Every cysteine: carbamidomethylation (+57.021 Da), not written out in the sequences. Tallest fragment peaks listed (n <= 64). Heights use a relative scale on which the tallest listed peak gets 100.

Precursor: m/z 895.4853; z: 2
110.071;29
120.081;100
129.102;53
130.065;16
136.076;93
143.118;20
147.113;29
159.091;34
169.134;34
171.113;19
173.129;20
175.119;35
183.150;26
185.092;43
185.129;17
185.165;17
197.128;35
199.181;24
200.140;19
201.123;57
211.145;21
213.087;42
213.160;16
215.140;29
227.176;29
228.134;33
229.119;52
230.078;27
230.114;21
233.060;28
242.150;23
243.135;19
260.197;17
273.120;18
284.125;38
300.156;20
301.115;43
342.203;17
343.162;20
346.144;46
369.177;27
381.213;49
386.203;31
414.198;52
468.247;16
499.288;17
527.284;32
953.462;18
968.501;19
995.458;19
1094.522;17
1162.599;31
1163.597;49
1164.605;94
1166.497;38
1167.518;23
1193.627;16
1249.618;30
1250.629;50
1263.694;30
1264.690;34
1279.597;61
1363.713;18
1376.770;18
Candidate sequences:
* GGDALLVGDDVLEYIIK - 90%
Modifications: none; Molecular formula: C81H132N18O27; Monoisotopic mass: 1788.9509 Da; Precursor error: +2.9 ppm; Matched intensity: 26%; Bond coverage: 6 of 16; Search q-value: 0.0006; Peptide ends: one end was not made by the enzyme
Marked peaks:
110.071;29 ?
120.081;100 ?
129.102;53 y1-H2O
130.065;16 ?
136.076;93 immonium Y
143.118;20 ?
147.113;29 y1
159.091;34 ?
169.134;34 ?
171.113;19 ?
173.129;20 ?
175.119;35 ?
183.150;26 ?
185.092;43 ?
185.129;17 ?
185.165;17 ?
197.128;35 ?
199.181;24 ?
200.140;19 ?
201.123;57 ?
211.145;21 ?
213.087;42 ?
213.160;16 ?
215.140;29 ?
227.176;29 ?
228.134;33 ?
229.119;52 ?
230.078;27 b3
230.114;21 ?
233.060;28 ?
242.150;23 ?
243.135;19 ?
260.197;17 y2
273.120;18 a4
284.125;38 ?
300.156;20 internal DAL
301.115;43 b4
342.203;17 internal VLE
343.162;20 ?
346.144;46 ?
369.177;27 ?
381.213;49 ?
386.203;31 a5
414.198;52 b5
468.247;16 ?
499.288;17 a6
527.284;32 b6
953.462;18 ?
968.501;19 ?
995.458;19 ?
1094.522;17 ?
1162.599;31 ?
1163.597;49 ?
1164.605;94 ?
1166.497;38 ?
1167.518;23 ?
1193.627;16 ?
1249.618;30 ?
1250.629;50 ?
1263.694;30 y11
1264.690;34 y11 M+1
1279.597;61 ?
1363.713;18 ?
1376.770;18 y12

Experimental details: The proteins underwent trypsin digestion. Setup: Orbitrap Exploris 480, HCD.